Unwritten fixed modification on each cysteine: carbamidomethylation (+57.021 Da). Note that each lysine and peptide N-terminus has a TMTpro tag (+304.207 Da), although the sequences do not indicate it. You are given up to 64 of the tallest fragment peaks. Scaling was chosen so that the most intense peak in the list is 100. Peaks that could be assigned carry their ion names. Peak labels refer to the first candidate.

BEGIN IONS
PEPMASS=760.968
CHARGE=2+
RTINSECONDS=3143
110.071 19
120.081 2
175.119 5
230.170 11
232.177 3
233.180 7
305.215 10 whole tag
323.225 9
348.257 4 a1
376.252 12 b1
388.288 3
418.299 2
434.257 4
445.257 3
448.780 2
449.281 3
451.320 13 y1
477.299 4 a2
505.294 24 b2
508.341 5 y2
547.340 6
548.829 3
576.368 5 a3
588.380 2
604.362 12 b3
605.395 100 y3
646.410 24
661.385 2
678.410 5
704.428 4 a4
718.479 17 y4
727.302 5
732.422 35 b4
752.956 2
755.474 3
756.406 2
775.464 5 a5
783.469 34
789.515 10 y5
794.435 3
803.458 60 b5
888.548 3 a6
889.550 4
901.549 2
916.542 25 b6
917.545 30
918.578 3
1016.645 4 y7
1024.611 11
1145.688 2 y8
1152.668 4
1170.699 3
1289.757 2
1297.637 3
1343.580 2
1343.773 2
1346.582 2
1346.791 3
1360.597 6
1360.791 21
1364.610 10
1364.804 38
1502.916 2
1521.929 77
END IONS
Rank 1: AEVQALPGK
Estimated confidence: near certain
Explained intensity: 48% | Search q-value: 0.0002

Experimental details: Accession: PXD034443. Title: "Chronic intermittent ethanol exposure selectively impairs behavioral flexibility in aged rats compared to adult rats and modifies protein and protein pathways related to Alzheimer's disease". This sample is of Rattus norvegicus origin. Recorded for this sample: material: hippocampus; time: aged (70 weeks old at start); tmt mix: ethanol gavage and water gavage rats; fraction: 4. enzyme=trypsin. Recorded on Q Exactive HF.